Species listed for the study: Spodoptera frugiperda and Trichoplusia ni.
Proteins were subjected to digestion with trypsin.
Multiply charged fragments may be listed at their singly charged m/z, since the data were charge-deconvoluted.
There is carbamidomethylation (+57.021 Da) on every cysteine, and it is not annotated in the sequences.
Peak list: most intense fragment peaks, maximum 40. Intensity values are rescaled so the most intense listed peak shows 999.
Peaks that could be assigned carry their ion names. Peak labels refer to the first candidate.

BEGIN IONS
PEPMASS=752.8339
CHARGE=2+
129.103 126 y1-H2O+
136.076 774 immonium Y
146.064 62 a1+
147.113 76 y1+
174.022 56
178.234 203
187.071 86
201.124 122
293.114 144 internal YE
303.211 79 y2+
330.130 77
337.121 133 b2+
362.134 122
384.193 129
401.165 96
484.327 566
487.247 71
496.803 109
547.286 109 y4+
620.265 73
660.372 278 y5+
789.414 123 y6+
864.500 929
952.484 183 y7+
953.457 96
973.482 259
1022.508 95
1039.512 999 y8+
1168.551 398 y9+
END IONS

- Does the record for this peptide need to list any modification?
  Yes. Modification(s): acetylation on the N-terminus.

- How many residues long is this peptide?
  11 residues.

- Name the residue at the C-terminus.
  Residue: lysine (K).

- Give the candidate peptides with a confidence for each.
  [+42.0106]-MYESYELEDRK
Confidence: high, 99%